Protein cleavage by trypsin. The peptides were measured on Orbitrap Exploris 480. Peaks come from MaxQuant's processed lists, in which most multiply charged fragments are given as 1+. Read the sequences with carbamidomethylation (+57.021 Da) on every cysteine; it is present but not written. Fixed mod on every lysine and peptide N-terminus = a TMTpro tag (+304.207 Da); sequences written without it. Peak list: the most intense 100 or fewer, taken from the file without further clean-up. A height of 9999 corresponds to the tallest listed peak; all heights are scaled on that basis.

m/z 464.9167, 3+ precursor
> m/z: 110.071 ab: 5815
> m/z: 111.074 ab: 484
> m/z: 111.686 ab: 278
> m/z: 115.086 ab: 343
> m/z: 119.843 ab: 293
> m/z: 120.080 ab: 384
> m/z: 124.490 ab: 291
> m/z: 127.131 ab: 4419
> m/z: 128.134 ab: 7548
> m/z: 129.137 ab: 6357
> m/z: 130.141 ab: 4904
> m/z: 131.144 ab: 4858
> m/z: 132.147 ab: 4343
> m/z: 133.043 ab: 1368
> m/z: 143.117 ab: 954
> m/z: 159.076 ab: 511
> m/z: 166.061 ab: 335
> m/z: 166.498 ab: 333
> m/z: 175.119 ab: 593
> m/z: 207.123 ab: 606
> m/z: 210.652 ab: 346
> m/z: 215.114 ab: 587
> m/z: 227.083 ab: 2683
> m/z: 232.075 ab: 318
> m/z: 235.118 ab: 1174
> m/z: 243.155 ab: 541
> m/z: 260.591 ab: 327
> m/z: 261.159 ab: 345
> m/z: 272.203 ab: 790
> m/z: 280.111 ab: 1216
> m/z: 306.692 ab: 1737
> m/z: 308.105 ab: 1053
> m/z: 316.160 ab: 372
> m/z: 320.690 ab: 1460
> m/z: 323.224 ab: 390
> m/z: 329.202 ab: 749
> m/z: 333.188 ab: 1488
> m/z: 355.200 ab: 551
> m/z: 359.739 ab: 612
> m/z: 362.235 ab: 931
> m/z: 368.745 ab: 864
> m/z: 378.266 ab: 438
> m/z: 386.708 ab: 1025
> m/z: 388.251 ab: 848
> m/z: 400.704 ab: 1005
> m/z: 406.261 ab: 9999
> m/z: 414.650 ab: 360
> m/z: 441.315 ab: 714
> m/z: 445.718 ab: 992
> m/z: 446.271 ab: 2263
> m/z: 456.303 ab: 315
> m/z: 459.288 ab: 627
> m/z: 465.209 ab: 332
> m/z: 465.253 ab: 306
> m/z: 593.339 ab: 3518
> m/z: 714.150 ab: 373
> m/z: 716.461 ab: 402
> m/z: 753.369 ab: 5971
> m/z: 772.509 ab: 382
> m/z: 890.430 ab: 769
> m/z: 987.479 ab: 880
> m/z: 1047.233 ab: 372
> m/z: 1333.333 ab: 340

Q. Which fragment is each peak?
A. 110.071 is immonium H, 111.074 is immonium H isotope, 120.080 is immonium F, 127.131 is reporter, 128.134 is reporter, 129.137 is reporter, 130.141 is reporter, 131.144 is reporter, 132.147 is reporter, 133.043 is immonium C(cam), 159.076 is internal TG, 175.119 is y1, 207.123 is internal PH-CO, 215.114 is y2-NH3, 235.118 is internal PH, 261.159 is internal FL, 280.111 is internal CF-CO, 308.105 is internal CF, 316.160 is y3-NH3, 320.690 is b3++, 333.188 is y3, 378.266 is a1, 400.704 is b4++, 406.261 is b1, 445.718 is y7++, 446.271 is y4, 593.339 is y5, 753.369 is y6, 890.430 is y7, 987.479 is y8

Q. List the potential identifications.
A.
  TPHCFLTGR (confidence 99%)

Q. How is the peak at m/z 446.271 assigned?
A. m/z 446.271 = y4; the last 4 residues (LTGR), charge 1+.

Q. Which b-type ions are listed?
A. b1, b3 and b4.

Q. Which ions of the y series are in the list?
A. y1, y3, y4, y5, y6, y7 and y8.

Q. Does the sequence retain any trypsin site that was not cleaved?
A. None.